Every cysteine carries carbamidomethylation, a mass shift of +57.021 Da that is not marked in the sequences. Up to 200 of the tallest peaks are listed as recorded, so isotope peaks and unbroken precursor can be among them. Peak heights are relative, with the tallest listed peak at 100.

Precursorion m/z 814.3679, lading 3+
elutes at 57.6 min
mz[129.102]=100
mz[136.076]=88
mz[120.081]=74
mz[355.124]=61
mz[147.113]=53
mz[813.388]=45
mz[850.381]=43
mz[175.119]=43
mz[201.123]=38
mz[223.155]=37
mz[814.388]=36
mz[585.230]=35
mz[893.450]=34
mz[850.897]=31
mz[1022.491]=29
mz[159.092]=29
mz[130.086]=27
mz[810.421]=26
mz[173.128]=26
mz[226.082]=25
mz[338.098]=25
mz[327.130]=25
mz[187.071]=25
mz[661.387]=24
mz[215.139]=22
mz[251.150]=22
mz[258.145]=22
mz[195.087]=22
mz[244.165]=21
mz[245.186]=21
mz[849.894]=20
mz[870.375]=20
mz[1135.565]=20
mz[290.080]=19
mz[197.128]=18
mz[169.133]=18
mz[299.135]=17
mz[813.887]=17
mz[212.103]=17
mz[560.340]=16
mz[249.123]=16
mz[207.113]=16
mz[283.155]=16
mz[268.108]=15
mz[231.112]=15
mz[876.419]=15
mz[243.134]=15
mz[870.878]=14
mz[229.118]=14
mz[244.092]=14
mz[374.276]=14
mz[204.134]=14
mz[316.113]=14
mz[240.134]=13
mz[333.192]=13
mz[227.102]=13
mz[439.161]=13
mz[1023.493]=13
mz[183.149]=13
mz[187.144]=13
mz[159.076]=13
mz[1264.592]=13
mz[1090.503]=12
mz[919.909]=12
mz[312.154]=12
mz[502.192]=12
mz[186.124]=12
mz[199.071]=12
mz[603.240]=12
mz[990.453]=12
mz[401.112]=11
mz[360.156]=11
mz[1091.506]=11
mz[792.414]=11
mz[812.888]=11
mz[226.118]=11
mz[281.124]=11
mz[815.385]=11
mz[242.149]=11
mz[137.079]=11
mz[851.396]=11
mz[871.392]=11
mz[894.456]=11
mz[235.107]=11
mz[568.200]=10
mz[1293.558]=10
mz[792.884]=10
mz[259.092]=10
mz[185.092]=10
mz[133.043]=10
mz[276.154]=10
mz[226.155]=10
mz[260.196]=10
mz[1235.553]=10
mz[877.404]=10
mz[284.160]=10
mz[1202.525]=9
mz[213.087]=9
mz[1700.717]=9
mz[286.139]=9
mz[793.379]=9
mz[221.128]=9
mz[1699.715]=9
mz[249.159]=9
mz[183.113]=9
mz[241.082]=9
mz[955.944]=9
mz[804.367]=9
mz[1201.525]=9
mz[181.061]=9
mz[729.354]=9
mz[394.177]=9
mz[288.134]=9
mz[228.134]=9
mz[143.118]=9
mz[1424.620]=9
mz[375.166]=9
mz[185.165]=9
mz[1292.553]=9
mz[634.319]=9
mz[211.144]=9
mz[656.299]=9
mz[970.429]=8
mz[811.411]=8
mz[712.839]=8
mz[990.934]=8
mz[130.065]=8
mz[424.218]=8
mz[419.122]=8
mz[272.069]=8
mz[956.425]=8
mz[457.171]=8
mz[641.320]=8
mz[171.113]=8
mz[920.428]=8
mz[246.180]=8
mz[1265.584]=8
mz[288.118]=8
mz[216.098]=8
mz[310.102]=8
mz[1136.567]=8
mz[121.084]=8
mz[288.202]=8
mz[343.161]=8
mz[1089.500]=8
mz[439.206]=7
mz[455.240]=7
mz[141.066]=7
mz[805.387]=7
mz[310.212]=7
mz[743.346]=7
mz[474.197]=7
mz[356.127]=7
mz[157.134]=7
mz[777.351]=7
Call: [-17.0265]-QNEFTVGEECELETMTGEKVK, 90%
Formula: C102H161N25O40S2
Precursor error: +1.8 ppm
Protein's organism: Homo sapiens
Residues whose order the peaks leave open: V6-E9, C10-M15, G17-E18
Fragment ions: y1 = 147.113; y2 = 246.180; y3 = 374.276; y5 = 560.340; y6 = 661.387; y12(2+) = 712.839; y20(3+) = 777.351; b2 = 226.082; b3 = 355.124; b4 = 502.192; b5 = 603.240; y1-H2O = 129.102; y1-NH3 = 130.086; b3-NH3 = 338.098; b5-H2O = 585.230; a3 = 327.130; a4 = 474.197; int TVG-H2O = 240.134; int TVG = 258.145; int VGE = 286.139; int TGE = 288.118; int GEE = 316.113; int EEC-H2O = 401.112; int EEC = 419.122; imm(F) = 120.081; imm(C(cam)) = 133.043; imm(F) iso1 = 121.084; b3 iso1 = 356.127

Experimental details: Sample from Homo sapiens. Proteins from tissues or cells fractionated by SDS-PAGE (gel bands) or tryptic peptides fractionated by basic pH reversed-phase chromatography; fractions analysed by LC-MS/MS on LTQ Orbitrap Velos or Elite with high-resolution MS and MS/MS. Conditions of this sample: clinical group: histologically normal; time: fetal; material: liver; extract: basic reversed-phase peptide fractionation; method: basic reversed-phase fractionation, LTQ Orbitrap Elite; fraction: 15. Method used for fragmentation: HCD.